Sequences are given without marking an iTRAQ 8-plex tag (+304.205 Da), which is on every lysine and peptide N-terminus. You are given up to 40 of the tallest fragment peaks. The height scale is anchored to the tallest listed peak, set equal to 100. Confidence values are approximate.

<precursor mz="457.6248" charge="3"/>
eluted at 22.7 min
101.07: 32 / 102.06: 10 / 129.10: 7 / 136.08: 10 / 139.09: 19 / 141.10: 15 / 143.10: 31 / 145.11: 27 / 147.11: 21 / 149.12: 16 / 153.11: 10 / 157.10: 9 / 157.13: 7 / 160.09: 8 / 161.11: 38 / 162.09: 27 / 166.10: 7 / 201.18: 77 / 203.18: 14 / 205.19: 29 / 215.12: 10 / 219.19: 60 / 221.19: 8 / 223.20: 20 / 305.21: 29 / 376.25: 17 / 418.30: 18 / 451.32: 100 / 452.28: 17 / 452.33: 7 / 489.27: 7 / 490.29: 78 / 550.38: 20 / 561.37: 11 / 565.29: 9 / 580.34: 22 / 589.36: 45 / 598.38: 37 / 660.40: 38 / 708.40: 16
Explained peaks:
mz,ion
451.32,y1
490.29,b2
589.36,b3
660.40,b4
598.38,y2
305.21,intact tag
376.25,b1
561.37,a3
Potential peptides:
* ANVAIFK	secure, 99%
Mods: only the fixed ones | Molecular formula: C50[13C]14H107N15[15N]2O15 | Theoretical neutral mass: 1369.8543 Da | Mass error: -1.3 ppm | Matched intensity: 36% | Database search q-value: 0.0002 | Measured neutral mass: 1369.853 Da

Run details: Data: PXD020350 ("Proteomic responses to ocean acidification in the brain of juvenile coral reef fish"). The sample was sourced from Acanthochromis polyacanthus. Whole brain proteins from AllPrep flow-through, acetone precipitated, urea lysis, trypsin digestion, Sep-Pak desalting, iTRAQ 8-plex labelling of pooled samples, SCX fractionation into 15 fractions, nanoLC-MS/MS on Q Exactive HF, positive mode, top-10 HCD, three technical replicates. Experimental condition: material: whole brain; time: juvenile, 5 weeks old; extract: protein, tryptic peptides, SCX fractionated; mixed channels: control and elevated CO2 (short-term, long-term, inter-generational) for sensitive and tolerant parental phenotypes. enzyme=trypsin. Note that the instrument was Q Exactive HF.